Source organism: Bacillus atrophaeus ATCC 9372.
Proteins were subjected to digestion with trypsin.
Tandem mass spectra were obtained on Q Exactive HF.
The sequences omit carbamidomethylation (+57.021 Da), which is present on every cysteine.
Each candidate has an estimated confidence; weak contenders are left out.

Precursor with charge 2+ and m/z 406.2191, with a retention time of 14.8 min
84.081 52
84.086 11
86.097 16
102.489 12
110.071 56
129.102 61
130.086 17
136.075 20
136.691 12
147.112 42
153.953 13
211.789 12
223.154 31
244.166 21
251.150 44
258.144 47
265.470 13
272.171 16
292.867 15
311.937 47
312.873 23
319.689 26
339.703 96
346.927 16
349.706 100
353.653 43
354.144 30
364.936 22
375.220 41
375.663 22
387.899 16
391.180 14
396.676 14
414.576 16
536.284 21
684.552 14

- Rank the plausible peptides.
  * HLAVDEK (95%)

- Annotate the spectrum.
  147.112 y1 +K, 391.180 y3 +DE, 251.150 b2 +HL, 536.284 b5 +AVD, 129.102 y1-H2O, 130.086 y1-NH3, 258.144 y2-H2O, 223.154 a2, 84.081 K-NH3 immonium, 86.097 L/I immonium, 110.071 H immonium

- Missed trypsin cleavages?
  No missed sites.

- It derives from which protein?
  LysR family transcriptional regulator (BATR1942_12635, A0ABM5LZW3), residues 237 to 243.

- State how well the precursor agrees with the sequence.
  The mass error is +0.1 ppm, as the calculated m/z is 406.2191.

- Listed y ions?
  y1 and y3.